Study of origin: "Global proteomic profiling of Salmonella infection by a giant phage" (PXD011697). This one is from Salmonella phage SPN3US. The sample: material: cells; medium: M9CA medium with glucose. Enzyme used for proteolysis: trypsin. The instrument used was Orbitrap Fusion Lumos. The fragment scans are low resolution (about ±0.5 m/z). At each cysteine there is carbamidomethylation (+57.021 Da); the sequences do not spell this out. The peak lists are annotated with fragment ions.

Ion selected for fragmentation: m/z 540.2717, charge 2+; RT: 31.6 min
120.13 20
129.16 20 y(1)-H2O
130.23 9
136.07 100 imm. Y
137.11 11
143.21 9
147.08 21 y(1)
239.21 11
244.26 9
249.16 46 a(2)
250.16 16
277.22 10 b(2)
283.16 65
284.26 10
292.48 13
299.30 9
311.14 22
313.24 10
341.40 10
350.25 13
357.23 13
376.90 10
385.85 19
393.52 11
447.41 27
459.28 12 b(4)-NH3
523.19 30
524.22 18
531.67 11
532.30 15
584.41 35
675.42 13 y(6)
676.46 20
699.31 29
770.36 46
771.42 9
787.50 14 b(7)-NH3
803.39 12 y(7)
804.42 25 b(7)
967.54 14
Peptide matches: {"IYQAEQAEK": "almost certain"}
Elemental formula: C47H74N12O17 | Calculated mass: 1078.5295 Da | Precursor error: -0.6 ppm | Cleavages seen: 4 of 8 | Precursor neutral mass: 1078.529 Da | Order not shown by the fragments: I1-Y2, A4-A7